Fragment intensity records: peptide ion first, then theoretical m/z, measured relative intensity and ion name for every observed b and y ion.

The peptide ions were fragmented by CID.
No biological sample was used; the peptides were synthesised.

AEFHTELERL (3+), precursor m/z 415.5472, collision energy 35
201.0870	13% b2
265.6685	1% y4 2+
288.2030	2% y2
358.1559	2% b6 2+
449.2431	1% y7 2+
522.7773	100% y8 2+
530.3297	4% y4
587.2986	8% y9 2+
760.4199	2% y6

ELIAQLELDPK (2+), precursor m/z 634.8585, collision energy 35
243.1339	21% b2
244.1656	86% y2
356.2180	16% b3
357.7053	3% y6 2+
359.1925	73% y3
421.7346	4% y7 2+
427.2551	10% b4
457.2531	7% y8 2+
472.2766	30% y4
513.7951	37% y9 2+
555.3137	14% b5
570.3372	2% y10 2+
601.3192	67% y5
668.3978	14% b6
714.4033	95% y6
797.4404	18% b7
842.4618	56% y7
910.5244	46% b8
913.4989	100% y8
1025.5514	65% b9
1026.5830	63% y9

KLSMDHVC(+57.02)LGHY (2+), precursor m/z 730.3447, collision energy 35
242.1863	2% b2
319.1401	11% y2
329.2183	2% b3
376.1616	12% y3
443.2054	3% y7 2+
460.2588	3% b4
486.2255	3% b8 2+
489.2456	8% y4
500.7189	2% y8 2+
542.7675	1% b9 2+
566.2391	5% y9 2+
571.2783	3% b10 2+
575.2858	34% b5
609.7552	41% y10 2+
639.8077	100% b11 2+
649.2762	85% y5
666.2972	43% y11 2+
712.3447	41% b6
748.3447	14% y6
811.4131	27% b7
885.4036	45% y7
971.4437	12% b8
1000.4305	14% y8
1084.5278	26% b9
1131.4711	7% y9
1141.5493	26% b10
1218.5031	20% y10
1331.5872	6% y11

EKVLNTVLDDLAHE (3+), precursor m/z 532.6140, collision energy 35
285.1194	5% y2
343.1976	1% b6 2+
350.1508	3% y6 2+
356.1565	11% y3
357.2133	2% b3
392.7318	35% b7 2+
406.6929	45% y7 2+
449.2738	9% b8 2+
456.2271	5% y8 2+
469.2405	6% y4
470.2973	4% b4
506.7873	12% b9 2+
563.7724	2% y10 2+
564.3008	6% b10 2+
584.3402	12% b5
620.8428	5% b11 2+
656.3614	6% b12 2+
669.8486	2% y12 2+
685.3879	9% b6
699.2944	41% y6
724.8908	11% b13 2+
784.4564	17% b7
812.3785	100% y7
911.4469	1% y8

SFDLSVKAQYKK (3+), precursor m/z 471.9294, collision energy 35
147.1128	2% y1
235.1077	10% b2
350.1347	8% b3
383.2345	2% y6 2+
432.7687	4% y7 2+
438.2711	1% y3
463.2187	5% b4
476.2847	6% y8 2+
532.8268	27% y9 2+
550.2507	3% b5
566.3297	1% y4
570.2902	1% b10 2+
590.3402	100% y10 2+
634.3377	9% b11 2+
637.3668	3% y5
663.8745	9% y11 2+

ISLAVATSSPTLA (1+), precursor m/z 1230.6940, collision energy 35
401.2395	5% y4
488.2715	2% y5
555.3501	5% b6
575.3035	2% y6
656.3978	7% b7
676.3512	12% y7
743.4298	9% b8
747.3883	19% y8
830.4618	26% b9
846.4567	9% y9
917.4938	3% y10
927.5146	3% b10
1028.5623	10% b11
1030.5779	5% y11
1117.6100	2% y12
1141.6464	100% b12

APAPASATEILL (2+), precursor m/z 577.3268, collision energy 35
240.1343	3% b3
245.1860	27% y2
358.2700	7% y3
408.2242	13% b5
487.3126	3% y4
495.2562	13% b6
566.2933	13% b7
667.3409	3% b8
746.4294	13% y7
796.3835	13% b9
909.4677	100% b10
914.5193	7% y9
1022.5517	37% b11

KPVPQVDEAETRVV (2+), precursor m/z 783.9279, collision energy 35
226.1550	1% b2
325.2234	14% b3
474.3035	25% y4
550.3348	2% b5
597.8037	2% b11 2+
603.3461	2% y5
621.8199	34% y11 2+
649.4032	5% b6
671.3541	9% y12 2+
674.3832	9% y6
675.8542	11% b12 2+
719.8804	9% y13 2+
725.3884	14% b13 2+
764.4301	17% b7
803.4258	26% y7
893.4727	5% b8
918.4527	13% y8
964.5098	2% b9
1017.5211	10% y9
1093.5524	20% b10
1145.5797	4% y10
1194.6001	1% b11
1242.6324	100% y11
1341.7009	10% y12
1438.7537	6% y13

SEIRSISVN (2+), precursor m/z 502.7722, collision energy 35
217.0819	10% b2
232.1292	10% y2
319.1612	24% y3
330.1660	3% b3
387.2112	3% b7 2+
394.7349	1% y7 2+
432.2453	2% y4
436.7455	12% b8 2+
459.2562	3% y8 2+
486.2671	15% b4
519.2773	5% y5
573.2991	2% b5
675.3784	10% y6
686.3832	55% b6
773.4152	22% b7
788.4625	16% y7
872.4836	100% b8

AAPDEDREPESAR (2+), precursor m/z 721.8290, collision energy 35
246.1561	3% y2
333.1881	27% y3
422.7172	92% y7 2+
462.2307	3% y4
480.2307	37% y8 2+
484.2038	2% b5
544.7520	100% y9 2+
555.7385	3% b10 2+
559.2834	92% y5
599.2308	5% b6
602.2654	3% y10 2+
634.7731	2% b12 2+
650.7918	38% y11 2+
686.3104	7% y12 2+
688.3260	19% y6
755.3318	11% b7
844.4272	9% y7
884.3745	51% b8
981.4272	1% b9
1110.4698	31% b10
1197.5018	3% b11
1268.5389	16% b12